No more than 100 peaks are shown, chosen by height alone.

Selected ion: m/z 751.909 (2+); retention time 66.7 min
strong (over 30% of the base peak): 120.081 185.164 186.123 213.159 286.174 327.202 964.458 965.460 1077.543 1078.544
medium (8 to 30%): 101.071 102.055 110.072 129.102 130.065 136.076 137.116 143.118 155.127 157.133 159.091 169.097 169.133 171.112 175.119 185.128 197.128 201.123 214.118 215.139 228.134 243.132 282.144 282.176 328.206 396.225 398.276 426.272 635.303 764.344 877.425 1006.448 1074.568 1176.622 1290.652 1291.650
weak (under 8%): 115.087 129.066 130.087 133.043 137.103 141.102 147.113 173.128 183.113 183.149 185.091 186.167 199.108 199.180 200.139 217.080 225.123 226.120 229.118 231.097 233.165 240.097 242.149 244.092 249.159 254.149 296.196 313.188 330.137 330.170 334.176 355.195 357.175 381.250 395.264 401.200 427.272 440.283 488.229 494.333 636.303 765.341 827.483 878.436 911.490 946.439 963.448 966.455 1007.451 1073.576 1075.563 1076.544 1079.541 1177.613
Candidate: VLNVISLEFSDTR[Label:13C(6)15N(4)]
Match confidence: near certain
Alternative assignments: nothing close
Monoisotopic mass: 1501.8016 Da
Cleavages seen: 11 of 12
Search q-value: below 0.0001
Protein match: Histone lysine demethylase PHF8 (PHF8, Q9UPP1)
Protein's organism: Homo sapiens
Assignments:
- 102.06: immonium E
- 120.08: immonium F
- 173.13: int. IS-CO
- 183.11: int. IS-H2O
- 185.13: y1
- 185.16: a2
- 186.12: int. NV-CO
- 186.17: a2 13C
- 200.14: int. LN-CO
- 201.12: int. IS
- 213.16: b2
- 214.12: int. NV
- 215.14: int. LE-CO
- 217.08: int. DT
- 225.12: int. LE-H2O
- 228.13: int. LN
- 243.13: int. LE
- 286.17: y2
- 327.20: b3
- 328.21: b3 13C
- 398.28: a4
- 401.20: y3
- 426.27: b4
- 427.27: b4 13C
- 440.28: int. LNVI
- 488.23: y4
- 635.30: y5
- 636.30: y5 13C
- 764.34: y6
- 765.34: y6 13C
- 877.43: y7
- 878.44: y7 13C
- 946.44: y8-H2O
- 964.46: y8
- 965.46: y8 13C
- 966.46: y8 13C2
- 1077.54: y9
- 1078.54: y9 13C
- 1079.54: y9 13C2
- 1176.62: y10
- 1290.65: y11
- 1291.65: y11 13C

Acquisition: Material from Homo sapiens was analysed. Proteins were subjected to digestion with trypsin. Tandem mass spectra were obtained on Q Exactive by means of HCD fragmentation.